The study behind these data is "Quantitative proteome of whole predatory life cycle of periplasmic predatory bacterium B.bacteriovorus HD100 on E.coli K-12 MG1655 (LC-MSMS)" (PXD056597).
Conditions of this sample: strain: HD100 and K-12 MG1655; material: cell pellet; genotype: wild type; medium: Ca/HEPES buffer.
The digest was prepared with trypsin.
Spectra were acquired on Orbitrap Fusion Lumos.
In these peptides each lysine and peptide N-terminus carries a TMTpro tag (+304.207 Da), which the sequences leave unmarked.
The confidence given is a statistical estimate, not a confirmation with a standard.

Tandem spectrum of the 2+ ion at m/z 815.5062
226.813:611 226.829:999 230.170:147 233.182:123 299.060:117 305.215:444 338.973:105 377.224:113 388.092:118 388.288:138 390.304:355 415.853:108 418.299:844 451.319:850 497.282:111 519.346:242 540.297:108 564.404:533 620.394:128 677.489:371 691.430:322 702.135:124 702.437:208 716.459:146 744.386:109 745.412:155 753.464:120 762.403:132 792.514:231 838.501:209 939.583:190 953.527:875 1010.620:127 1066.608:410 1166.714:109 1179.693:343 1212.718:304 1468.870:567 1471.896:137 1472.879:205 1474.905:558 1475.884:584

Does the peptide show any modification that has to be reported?
The answer is no.

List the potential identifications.
ITTAFDIIK
How sure: confident, 99%

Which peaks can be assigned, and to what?
953.53 (b6), 451.32 (y1), 418.30 (b1), 564.40 (y2), 305.22 (intact tag), 1066.61 (b7), 677.49 (y3), 390.30 (a1), 1179.69 (b8), 691.43 (b4), 1212.72 (y8), 519.35 (b2), 792.51 (y4), 838.50 (b5), 939.58 (y5), 620.39 (b3), 1010.62 (y6)

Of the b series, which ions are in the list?
b1, b2, b3, b4, b5, b6, b7 and b8.